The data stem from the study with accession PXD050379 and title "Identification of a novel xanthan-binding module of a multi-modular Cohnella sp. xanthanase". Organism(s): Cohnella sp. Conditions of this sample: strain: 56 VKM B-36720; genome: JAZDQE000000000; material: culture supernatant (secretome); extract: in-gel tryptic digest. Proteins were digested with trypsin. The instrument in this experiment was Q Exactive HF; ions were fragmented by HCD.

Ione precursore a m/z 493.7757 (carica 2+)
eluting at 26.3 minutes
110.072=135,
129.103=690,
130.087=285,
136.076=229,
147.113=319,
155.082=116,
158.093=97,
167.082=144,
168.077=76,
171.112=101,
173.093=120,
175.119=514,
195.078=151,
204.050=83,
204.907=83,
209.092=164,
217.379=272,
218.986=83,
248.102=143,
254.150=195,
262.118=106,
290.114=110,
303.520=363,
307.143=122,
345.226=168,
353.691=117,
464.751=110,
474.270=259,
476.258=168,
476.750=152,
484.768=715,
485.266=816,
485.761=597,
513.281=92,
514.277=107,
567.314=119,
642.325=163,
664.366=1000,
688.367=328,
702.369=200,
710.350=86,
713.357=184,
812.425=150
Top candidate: QRLDEAVR (firm, 98%)
Calculated mass: 985.5305 Da
Mass error: +6.4 ppm
Matched intensity: 33%
Measured neutral mass: 985.537 Da
Residues the ladder does not order: Q1-R2, L3-D4
Labelled peaks:
110.072=135 unassigned,
129.103=690 unassigned,
130.087=285 unassigned,
136.076=229 unassigned,
147.113=319 unassigned,
155.082=116 unassigned,
158.093=97 y1-NH3,
167.082=144 unassigned,
168.077=76 unassigned,
171.112=101 unassigned,
173.093=120 unassigned,
175.119=514 y1,
195.078=151 unassigned,
204.050=83 unassigned,
204.907=83 unassigned,
209.092=164 unassigned,
217.379=272 unassigned,
218.986=83 unassigned,
248.102=143 unassigned,
254.150=195 unassigned,
262.118=106 unassigned,
290.114=110 unassigned,
303.520=363 unassigned,
307.143=122 unassigned,
345.226=168 y3,
353.691=117 unassigned,
464.751=110 unassigned,
474.270=259 y4,
476.258=168 unassigned,
476.750=152 unassigned,
484.768=715 parent-H2O++,
485.266=816 parent-NH3++,
485.761=597 unassigned,
513.281=92 b4,
514.277=107 unassigned,
567.314=119 unassigned,
642.325=163 b5,
664.366=1000 unassigned,
688.367=328 unassigned,
702.369=200 y6,
710.350=86 unassigned,
713.357=184 b6,
812.425=150 b7